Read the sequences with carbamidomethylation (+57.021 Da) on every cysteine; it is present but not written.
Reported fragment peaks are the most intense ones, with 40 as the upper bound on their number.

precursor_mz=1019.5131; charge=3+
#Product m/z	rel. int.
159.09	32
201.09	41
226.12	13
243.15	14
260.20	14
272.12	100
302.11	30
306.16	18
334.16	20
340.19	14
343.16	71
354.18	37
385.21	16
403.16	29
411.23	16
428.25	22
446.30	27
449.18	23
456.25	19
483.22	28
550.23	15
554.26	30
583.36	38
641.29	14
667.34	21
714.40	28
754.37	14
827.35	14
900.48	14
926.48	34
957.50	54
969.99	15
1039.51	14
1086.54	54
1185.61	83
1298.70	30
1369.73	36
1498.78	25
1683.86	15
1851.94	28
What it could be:
1. AAEALTDWFLSPAGQEAIVEGWMHSVLK [0.98]
Elemental formula: C140H210N34O41S; Calculated mass: 3055.5113 Da; Intensity explained: 90%; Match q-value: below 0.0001; Source protein: ABC transporter, solute-binding protein (HMPREF0397_0121, D5RA86); Measured neutral mass: 3055.517 Da
Peak assignments:
159.09 → imm. W
201.09 → internal AE
226.12 → internal PAG
260.20 → y2
272.12 → b3
302.11 → internal DW
306.16 → internal WF-CO
334.16 → internal WF
343.16 → b4
354.18 → internal PAGQ
385.21 → internal AEAL
403.16 → internal TDW
428.25 → a5
446.30 → y4
449.18 → internal DWF
456.25 → b5
483.22 → internal PAGQE
550.23 → internal TDWF
554.26 → internal PAGQEA
583.36 → y5
714.40 → y6
900.48 → y7
926.48 → y17++
957.50 → y8
969.99 → y18++
1086.54 → y9
1185.61 → y10
1298.70 → y11
1369.73 → y12
1498.78 → y13
1683.86 → y15
1851.94 → y17

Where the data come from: Sample: Fusobacterium nucleatum subsp. nucleatum ATCC 23726. Experimental condition: strain: ATCC 23726; material: cells; genome: NZ_CP028109.1. For digestion, trypsin was used. Which instrument and fragmentation? Orbitrap Fusion and HCD.